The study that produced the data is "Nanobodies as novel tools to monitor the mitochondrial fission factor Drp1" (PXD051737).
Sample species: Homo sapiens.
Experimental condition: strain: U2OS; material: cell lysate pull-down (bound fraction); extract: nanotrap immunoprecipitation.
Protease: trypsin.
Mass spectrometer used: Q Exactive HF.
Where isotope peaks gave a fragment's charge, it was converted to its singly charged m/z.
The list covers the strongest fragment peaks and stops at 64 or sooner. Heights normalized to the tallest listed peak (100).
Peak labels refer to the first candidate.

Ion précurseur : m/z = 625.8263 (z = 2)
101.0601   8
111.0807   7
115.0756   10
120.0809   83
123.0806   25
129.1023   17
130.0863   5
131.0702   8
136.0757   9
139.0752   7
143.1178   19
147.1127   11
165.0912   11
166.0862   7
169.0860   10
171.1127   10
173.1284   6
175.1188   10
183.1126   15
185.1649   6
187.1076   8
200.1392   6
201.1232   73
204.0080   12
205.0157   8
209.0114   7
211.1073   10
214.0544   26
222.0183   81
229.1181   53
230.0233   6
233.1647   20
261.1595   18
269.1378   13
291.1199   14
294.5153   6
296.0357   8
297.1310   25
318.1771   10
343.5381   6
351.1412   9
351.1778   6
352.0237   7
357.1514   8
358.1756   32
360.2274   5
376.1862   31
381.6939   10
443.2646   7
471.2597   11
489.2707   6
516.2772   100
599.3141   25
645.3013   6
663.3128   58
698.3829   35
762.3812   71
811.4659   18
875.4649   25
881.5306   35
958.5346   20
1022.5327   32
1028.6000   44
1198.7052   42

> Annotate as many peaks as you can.
Imm-F 120.0809, y1-H2O 129.1023, y1-NH3 130.0863, y1 147.1127, y2-NH3 187.1076, a2 201.1232, b2-H2O 211.1073, b2 229.1181, internal FL-CO 233.1647, internal FL 261.1595, y4 318.1771, b3-H2O 358.1756, internal VFL 360.2274, b3 376.1862, y8 2+ 381.6939, b4-H2O 471.2597, b4 489.2707, y6 516.2772, y7-CH4SO 599.3141, y7-H2O 645.3013, y7 663.3128, y8-CH4SO 698.3829, y8 762.3812, y9-CH4SO 811.4659, y9 875.4649, y10-CH4SO 958.5346, y10 1022.5327

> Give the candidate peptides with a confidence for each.
EVFLVM(+15.99)PTGGGK (confident, 99%)

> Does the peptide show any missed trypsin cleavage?
Zero.

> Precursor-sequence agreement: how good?
Referenced to the computed m/z of 625.8261, the error is +0.3 ppm.